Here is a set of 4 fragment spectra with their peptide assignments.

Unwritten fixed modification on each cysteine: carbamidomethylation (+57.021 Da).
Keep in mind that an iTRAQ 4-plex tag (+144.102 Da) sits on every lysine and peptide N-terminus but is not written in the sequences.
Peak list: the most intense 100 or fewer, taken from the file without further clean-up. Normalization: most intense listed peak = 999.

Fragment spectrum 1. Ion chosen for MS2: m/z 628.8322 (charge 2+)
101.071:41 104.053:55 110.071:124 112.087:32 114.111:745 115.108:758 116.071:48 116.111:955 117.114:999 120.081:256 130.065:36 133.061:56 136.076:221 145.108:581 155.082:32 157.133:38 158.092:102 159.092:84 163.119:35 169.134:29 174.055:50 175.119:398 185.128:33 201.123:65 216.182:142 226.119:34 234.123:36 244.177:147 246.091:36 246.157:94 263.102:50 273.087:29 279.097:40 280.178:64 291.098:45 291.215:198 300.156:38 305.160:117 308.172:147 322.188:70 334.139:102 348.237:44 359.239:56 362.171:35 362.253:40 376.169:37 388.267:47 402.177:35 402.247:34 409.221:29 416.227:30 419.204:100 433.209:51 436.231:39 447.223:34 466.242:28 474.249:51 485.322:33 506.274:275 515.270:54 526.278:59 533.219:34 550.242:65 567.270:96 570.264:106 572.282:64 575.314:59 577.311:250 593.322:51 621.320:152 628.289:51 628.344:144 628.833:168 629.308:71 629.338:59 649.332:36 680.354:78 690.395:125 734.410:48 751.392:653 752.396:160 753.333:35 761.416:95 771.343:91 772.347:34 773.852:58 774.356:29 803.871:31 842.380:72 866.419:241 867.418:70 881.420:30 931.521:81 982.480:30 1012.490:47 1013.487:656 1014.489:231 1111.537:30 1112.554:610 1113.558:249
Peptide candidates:
#1 VFDAIMNFR (confident)
Precursor error: -0.5 ppm
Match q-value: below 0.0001
Protein: Elongation factor 2 (Eef2, P58252)
Precursor neutral mass: 1255.650 Da
Order not fixed by the main ion series: none
Labelled peaks:
117.11  tag reporter
116.11  tag reporter
115.11  tag reporter
114.11  tag reporter
1013.49  y8
751.39  y6
145.11  cleaved tag
175.12  y1
506.27  b3
120.08  imm. F
577.31  b4
866.42  y7
1014.49  y8 13C
628.83  parent++
752.40  y6 13C
244.18  b1
216.18  a1
690.40  b5
305.16  y2-NH3
158.09  y1-NH3
334.14  internal FDA
419.20  y3-NH3
567.27  y4
680.35  y5
322.19  y2
867.42  y7 13C
550.24  y4-NH3
629.34  parent++ 13C
104.05  imm. M
263.10  internal FD
436.23  y3
300.16  internal DAI
157.13  internal AI-CO
246.09  internal MN
447.22  internal FDAI
185.13  internal AI
112.09  imm. R-NH3

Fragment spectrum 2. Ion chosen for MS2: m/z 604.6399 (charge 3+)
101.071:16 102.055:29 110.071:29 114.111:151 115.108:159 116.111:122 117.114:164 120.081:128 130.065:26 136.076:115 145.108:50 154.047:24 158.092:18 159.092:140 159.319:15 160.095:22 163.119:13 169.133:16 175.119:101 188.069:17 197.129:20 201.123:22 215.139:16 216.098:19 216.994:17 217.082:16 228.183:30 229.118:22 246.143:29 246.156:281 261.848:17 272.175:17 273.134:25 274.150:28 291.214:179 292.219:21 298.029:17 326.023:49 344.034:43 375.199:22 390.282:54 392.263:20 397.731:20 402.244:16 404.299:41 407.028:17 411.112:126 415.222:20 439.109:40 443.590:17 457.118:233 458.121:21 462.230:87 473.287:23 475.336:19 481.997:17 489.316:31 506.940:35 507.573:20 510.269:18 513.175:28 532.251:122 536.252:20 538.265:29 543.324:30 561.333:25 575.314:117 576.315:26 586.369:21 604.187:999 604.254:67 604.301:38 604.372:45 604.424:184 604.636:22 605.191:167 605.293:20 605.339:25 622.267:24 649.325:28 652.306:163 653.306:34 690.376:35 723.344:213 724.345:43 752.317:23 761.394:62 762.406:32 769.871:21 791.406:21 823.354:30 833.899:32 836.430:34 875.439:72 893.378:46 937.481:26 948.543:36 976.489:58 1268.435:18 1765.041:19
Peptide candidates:
#1 ETYNALTNWLTDAR (confident)
Precursor error: +0.4 ppm
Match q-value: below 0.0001
Protein: Ras-related protein Rab-4A (Rab4a, P56371)
Precursor neutral mass: 1810.898 Da
Order not fixed by the main ion series: T11-D12
Labelled peaks:
246.16  y2
723.34  b5
117.11  tag reporter
652.31  b4
115.11  tag reporter
114.11  tag reporter
159.09  imm. W
116.11  tag reporter
575.31  y5
136.08  imm. Y
175.12  y1
462.23  y4
875.44  y7
761.39  y6
976.49  y8
145.11  cleaved tag
724.35  b5 13C
836.43  b6
653.31  b4 13C
538.27  b3
102.06  imm. E
274.15  b1
576.32  y5 13C
937.48  b7
160.10  imm. W 13C
604.64  parent+++
375.20  b2
197.13  internal LT-H2O
216.10  internal TN
510.27  a3
158.09  y1-NH3
215.14  internal LT
217.08  internal TD

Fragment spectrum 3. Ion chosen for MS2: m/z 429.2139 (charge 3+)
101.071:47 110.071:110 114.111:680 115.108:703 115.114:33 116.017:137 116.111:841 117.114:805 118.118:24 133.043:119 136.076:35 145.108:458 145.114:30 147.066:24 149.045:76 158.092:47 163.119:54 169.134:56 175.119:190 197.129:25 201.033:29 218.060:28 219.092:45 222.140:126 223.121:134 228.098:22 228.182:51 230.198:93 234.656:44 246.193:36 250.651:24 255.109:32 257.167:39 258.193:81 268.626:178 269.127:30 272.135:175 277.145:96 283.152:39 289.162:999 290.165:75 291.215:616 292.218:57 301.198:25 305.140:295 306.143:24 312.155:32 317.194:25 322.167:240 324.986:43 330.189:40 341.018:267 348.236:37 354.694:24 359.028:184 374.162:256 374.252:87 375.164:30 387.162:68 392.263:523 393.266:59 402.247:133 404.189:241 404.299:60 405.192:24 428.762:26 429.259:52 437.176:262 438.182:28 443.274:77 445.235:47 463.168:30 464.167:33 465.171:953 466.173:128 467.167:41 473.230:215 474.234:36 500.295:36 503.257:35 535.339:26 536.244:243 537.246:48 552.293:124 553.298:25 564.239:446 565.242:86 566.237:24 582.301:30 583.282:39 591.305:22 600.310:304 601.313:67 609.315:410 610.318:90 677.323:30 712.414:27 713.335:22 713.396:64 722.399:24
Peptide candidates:
#1 CCVIGCTK (confident)
Precursor error: -2.6 ppm
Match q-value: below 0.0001
Protein: Insulin-like peptide INSL6 (Insl6, Q9QY05)
Precursor neutral mass: 1284.620 Da
Order not fixed by the main ion series: none
Labelled peaks:
465.17  b2
116.11  tag reporter
117.11  tag reporter
115.11  tag reporter
114.11  tag reporter
291.22  y1
392.26  y2
145.11  cleaved tag
564.24  b3
609.32  y4
305.14  b1
437.18  a2
536.24  a3
466.17  b2 13C
552.29  y3
133.04  imm. C(cam)
277.15  a1
610.32  y4 13C
374.25  y2-H2O
565.24  b3 13C
393.27  y2 13C
292.22  y1 13C
537.25  a3 13C
115.11  tag reporter
677.32  b4
438.18  a2 13C
553.30  y3 13C
118.12  tag reporter 13C
722.40  y5
306.14  b1 13C
591.31  y4-H2O

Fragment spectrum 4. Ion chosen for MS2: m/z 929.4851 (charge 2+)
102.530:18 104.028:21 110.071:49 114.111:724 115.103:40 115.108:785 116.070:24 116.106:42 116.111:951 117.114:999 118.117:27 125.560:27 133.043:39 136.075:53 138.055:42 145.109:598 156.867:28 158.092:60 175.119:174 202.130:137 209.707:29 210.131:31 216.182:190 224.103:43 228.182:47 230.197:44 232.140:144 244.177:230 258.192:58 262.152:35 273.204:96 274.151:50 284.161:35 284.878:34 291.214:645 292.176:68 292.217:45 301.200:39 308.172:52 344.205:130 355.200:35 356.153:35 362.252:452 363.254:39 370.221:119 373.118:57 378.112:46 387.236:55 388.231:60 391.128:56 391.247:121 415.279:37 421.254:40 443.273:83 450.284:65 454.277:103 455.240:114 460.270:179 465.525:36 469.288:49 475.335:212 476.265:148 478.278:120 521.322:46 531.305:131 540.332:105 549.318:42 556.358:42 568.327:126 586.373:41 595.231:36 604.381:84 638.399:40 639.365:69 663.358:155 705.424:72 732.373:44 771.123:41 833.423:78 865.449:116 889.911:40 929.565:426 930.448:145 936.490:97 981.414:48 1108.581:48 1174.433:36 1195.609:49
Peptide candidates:
#1 VFSANSTAACTELAK (confident)
Precursor error: +0.6 ppm
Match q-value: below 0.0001
Protein: Phosphoribosyl pyrophosphate synthase-associated protein 1 (Prpsap1, Q9D0M1)
Precursor neutral mass: 1856.956 Da
Order not fixed by the main ion series: T7-A8
Labelled peaks:
117.11  tag reporter
116.11  tag reporter
115.11  tag reporter
114.11  tag reporter
291.21  y1
145.11  cleaved tag
362.25  y2
244.18  b1
475.34  y3
216.18  a1
460.27  b3-H2O
663.36  b5
531.31  b4-H2O
391.25  b2
478.28  b3
865.45  y6
936.49  y7
273.20  y1-H2O
604.38  y4
833.42  b7-H2O
705.42  y5
450.28  a3
373.12  internal CTE-H2O
391.13  internal CTE
1195.61  y10
1108.58  y9
521.32  a4
292.22  y1 13C
732.37  b6-H2O
116.11  tag reporter
549.32  b4
586.37  y4-H2O
115.10  tag reporter
363.25  y2 13C
133.04  imm. C(cam)
118.12  tag reporter 13C

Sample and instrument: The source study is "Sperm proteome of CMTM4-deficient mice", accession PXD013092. Taxon: Mus musculus. Sample conditions: material: sperm; itraq mix: Cmtm4 knockout and wild type. Protein cleavage by trypsin. The mass spectrometer was Q Exactive.